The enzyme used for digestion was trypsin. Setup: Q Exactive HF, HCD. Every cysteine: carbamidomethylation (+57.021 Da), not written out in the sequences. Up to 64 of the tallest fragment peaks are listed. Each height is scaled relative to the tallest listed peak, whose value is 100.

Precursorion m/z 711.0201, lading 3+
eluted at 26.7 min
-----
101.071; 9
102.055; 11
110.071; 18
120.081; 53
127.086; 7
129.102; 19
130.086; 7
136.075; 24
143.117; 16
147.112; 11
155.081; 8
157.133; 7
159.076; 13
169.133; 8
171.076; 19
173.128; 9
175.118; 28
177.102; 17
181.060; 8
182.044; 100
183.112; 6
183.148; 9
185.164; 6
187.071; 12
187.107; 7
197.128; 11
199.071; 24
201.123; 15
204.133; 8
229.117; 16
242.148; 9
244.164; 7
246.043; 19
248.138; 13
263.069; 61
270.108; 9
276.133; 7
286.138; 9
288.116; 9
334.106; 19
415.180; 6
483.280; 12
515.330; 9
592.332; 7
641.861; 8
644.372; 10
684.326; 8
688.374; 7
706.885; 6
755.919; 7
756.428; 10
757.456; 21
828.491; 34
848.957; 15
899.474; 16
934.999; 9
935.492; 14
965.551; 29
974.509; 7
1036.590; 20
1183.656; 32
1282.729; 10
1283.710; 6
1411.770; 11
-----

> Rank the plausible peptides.
1. DM(ox)ATGEVEVFAHALEIINR (99%)

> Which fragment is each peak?
175.118 → y1
515.330 → y4
644.372 → y5
757.456 → y6
828.491 → y7
965.551 → y8
483.280 → y8(2+)
1036.590 → y9
1183.656 → y10
592.332 → y10(2+)
1282.729 → y11
641.861 → y11(2+)
1411.770 → y12
755.919 → y13(2+)
848.957 → y15(2+)
899.474 → y16(2+)
934.999 → y17(2+)
263.069 → b2
334.106 → b3
199.071 → b2-CH4SO
270.108 → b3-CH4SO
159.076 → int. TG
187.071 → int. GE
201.123 → int. EV-CO
229.117 → int. EV
286.138 → int. GEV
415.180 → int. GEVE
102.055 → imm. E
110.071 → imm. H
120.081 → imm. F